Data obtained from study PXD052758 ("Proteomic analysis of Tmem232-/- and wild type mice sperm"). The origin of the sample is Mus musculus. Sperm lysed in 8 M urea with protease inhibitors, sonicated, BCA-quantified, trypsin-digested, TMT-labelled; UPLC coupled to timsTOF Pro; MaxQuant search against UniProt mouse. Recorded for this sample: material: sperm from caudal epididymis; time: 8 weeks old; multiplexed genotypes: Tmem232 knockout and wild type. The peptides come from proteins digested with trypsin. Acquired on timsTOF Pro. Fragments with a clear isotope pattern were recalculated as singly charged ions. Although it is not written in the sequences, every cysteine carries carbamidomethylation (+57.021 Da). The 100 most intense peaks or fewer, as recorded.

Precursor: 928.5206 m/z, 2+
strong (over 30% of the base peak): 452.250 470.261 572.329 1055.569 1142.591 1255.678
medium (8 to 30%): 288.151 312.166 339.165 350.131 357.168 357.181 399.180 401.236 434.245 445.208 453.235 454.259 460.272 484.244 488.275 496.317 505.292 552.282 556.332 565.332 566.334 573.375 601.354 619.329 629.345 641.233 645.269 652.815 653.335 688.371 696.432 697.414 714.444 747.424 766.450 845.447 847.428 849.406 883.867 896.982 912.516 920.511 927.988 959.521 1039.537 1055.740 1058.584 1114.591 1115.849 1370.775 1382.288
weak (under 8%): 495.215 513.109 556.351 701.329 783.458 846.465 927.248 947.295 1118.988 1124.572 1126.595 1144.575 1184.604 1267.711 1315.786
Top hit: SISSLILSPLSADLFHR - fairly confident, 90%
Modifications: none | Monoisotopic mass: 1855.0203 Da | Precursor error: +3.4 ppm | Explained intensity: 39% | Backbone bonds with an ion: 6 of 16 | Protein: Carboxylesterase 5A (Ces5a, Q6AW46) | Residues: 231-247 | Species: Mus musculus | Termini: one end was not made by the enzyme
Identified fragments: 288.151 is b3, 357.181 is b4-H2O, 401.236 is internal ISSL, 470.261 is b5-H2O, 488.275 is b5, 572.329 is y4, 601.354 is b6, 619.329 is y11-H2O++, 696.432 is b7-H2O, 714.444 is b7, 783.458 is b8-H2O, 1055.569 is y9, 1124.572 is y10-H2O, 1142.591 is y10, 1255.678 is y11